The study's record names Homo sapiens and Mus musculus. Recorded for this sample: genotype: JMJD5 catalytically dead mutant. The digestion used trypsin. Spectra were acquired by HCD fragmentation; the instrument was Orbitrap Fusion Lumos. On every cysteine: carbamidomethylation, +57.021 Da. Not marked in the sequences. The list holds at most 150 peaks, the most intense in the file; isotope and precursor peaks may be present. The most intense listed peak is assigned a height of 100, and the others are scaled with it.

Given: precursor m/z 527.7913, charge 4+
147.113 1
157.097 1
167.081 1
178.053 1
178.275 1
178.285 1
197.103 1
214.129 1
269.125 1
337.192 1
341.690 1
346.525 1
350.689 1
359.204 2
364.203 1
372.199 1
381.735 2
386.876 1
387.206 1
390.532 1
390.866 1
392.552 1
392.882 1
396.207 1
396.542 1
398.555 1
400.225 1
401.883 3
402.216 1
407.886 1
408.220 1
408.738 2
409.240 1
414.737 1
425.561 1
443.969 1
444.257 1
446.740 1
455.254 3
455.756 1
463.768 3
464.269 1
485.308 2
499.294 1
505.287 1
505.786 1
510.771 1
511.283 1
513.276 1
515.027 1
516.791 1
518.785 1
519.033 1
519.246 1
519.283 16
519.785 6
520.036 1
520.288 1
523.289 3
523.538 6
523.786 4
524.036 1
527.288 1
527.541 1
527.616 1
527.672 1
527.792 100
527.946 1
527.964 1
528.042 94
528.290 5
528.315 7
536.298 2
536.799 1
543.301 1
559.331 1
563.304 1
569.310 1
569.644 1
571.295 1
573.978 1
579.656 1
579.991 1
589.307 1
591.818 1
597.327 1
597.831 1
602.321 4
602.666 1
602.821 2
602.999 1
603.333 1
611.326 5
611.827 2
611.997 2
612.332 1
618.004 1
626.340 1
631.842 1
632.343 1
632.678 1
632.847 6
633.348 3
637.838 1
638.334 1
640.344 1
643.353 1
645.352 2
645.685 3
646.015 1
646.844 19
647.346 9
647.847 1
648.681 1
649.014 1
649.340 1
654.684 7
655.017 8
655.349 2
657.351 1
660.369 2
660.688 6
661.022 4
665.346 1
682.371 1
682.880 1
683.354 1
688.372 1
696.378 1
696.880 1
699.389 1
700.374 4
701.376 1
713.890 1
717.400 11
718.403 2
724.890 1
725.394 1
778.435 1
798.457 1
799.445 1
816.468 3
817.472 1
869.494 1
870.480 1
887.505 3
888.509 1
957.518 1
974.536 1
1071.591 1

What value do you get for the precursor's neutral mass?
First m/z − 1.00728, then × 4: 2107.136 Da.

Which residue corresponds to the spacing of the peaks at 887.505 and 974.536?
The gap comes to 87.031. The residue that fits is serine (S), residue mass 87.032.

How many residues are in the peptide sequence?
Its length is 20 residues.

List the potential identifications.
GRSAPGRLNQPSAVGTRQQK
Estimated confidence: very high

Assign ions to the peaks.
147.11 y1+ +K, 559.33 y4+ +RQQ, 717.40 y6+ +GT, 359.20 y6++, 816.47 y7+ +V, 408.74 y7++, 887.51 y8+ +A, 444.26 y8++, 974.54 y9+ +S, 1071.59 y10+ +P, 536.30 y10++, 657.35 y12++ +NQ, 713.89 y13++ +L, 579.66 y16+++ +PGR, 632.34 y18+++ +SA, 214.13 b2+ +GR, 372.20 b4+ +SA, 682.37 b7+ +PGR, 341.69 b7++, 455.25 b9++ +LN, 519.28 b10++ +Q, 346.53 b10+++, 611.33 b12++ +PS, 407.89 b12+++, 646.84 b13++ +A, 696.38 b14++ +V, 724.89 b15++ +G, 569.31 b17+++ +TR, 612.00 b18+++ +Q, 654.68 b19+++ +Q, 643.35 y5-NH3+, 699.39 y6-H2O+, 700.37 y6-NH3+, 350.69 y6-NH3++, 798.46 y7-H2O+, 799.45 y7-NH3+, 400.23 y7-NH3++, 869.49 y8-H2O+, 870.48 y8-NH3+, 957.52 y9-NH3+, 591.82 y11-NH3++, 197.10 b2-NH3+, 665.35 b7-NH3+, 778.44 b8-NH3+, 446.74 b9-NH3++, 510.77 b10-NH3++, 602.32 b12-H2O++, 637.84 b13-H2O++, 523.29 precursor-H2O++++, 523.54 precursor-NH3++++, 527.79 precursor++++, 157.10 internal-VG, 408.22 b12+++ isotope, 409.24 y7++ isotope, 455.76 b9++ isotope, 519.79 b10++ isotope, 520.29 b10++ 2nd isotope, 523.79 precursor-NH3++++ isotope, 524.04 precursor-NH3++++ 2nd isotope, 528.04 precursor++++ isotope, 528.29 precursor++++ 2nd isotope, 536.80 y10++ isotope, 569.64 b17+++ isotope, 579.99 y16+++ isotope, 602.82 b12-H2O++ isotope, 611.83 b12++ isotope, 612.33 b18+++ isotope, 632.68 y18+++ isotope, 638.33 b13-H2O++ isotope, 647.35 b13++ isotope, 647.85 b13++ 2nd isotope, 655.02 b19+++ isotope, 655.35 b19+++ 2nd isotope, 696.88 b14++ isotope, 701.38 y6-NH3+ isotope, 718.40 y6+ isotope, 725.39 b15++ isotope, 817.47 y7+ isotope, 888.51 y8+ isotope

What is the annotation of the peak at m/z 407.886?
At m/z 407.886: b12+++, corresponding to the first 12 residues (GRSAPGRLNQPS), charge 3+.